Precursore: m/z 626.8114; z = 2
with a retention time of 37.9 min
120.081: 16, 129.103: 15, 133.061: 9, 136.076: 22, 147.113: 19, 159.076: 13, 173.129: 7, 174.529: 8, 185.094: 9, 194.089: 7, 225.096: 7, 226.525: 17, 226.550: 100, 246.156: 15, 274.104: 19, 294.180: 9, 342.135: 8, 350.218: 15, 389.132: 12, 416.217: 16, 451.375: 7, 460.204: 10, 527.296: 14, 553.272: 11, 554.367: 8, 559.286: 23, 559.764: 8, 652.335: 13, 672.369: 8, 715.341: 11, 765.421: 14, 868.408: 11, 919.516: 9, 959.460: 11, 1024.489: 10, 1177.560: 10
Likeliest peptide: TGDDVIVHPSVN
Posterior probability: 0.99
Other candidates: n/a
Calculated monoisotopic mass: 1251.6095 Da
Share of listed intensity explained: 23%
Bond coverage: 8 of 11
From protein: Thioredoxin domain-containing protein (FOMPIDRAFT_1025585, S8DRG3)
Protein positions: 187-198
Measured neutral mass: 1251.608 Da
Fragment assignments:
m/z 133.061: y1
m/z 159.076: b2
m/z 274.104: b3
m/z 350.218: internal IVH
m/z 389.132: b4
m/z 416.217: y4
m/z 553.272: y5
m/z 652.335: y6
m/z 765.421: y7

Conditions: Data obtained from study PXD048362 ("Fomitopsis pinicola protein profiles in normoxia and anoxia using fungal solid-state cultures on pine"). The biological source of the sample is Fomitopsis pinicola. Cleaved with trypsin. Instrument used: Orbitrap Exploris 480.